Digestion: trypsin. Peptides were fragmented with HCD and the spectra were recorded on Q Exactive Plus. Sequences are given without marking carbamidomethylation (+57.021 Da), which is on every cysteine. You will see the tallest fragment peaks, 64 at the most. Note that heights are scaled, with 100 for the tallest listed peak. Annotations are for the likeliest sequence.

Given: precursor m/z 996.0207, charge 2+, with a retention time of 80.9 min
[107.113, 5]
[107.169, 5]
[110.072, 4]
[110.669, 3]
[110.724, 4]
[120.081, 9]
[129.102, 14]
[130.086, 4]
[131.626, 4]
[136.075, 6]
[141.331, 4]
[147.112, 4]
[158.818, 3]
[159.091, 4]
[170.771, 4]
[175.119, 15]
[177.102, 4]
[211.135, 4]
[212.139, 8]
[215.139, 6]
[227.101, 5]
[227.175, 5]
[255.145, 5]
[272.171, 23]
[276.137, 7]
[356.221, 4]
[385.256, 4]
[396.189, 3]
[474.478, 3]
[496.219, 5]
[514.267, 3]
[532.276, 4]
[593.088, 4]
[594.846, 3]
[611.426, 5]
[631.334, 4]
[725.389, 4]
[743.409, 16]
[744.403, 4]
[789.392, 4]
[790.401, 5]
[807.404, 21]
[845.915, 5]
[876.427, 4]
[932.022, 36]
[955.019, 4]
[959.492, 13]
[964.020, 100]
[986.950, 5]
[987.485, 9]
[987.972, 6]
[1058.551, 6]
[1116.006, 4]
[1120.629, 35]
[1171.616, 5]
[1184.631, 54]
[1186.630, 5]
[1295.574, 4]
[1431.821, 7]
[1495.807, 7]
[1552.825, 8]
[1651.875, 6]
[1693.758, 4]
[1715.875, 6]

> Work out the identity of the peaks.
imm Y: 136.075
y1: 175.119
b2-CH4SO: 212.139
y2-NH3: 255.145
y2: 272.171
b2: 276.137
y3: 385.256
b4: 496.219
y5: 611.426
b7-CH4SO: 743.409
b7-H2O: 789.392
b7: 807.404
precursor-CH4SO 2+: 964.020
y10-CH4SO: 1120.629
y10: 1184.631
y13-CH4SO: 1431.821
y13: 1495.807
y14: 1552.825
y15: 1715.875

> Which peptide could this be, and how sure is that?
KM[Oxidation]YGPTIPM[Oxidation]AEEILIPR, 99%

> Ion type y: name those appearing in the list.
y1, y2, y3, y5, y10, y13, y14 and y15.

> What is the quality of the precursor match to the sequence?
The deviation from the calculated m/z of 996.0207 is 0.0 ppm.

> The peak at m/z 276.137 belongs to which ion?
At m/z 276.137 the ion is b2, which denotes the first 2 residues (KM), charge 1+.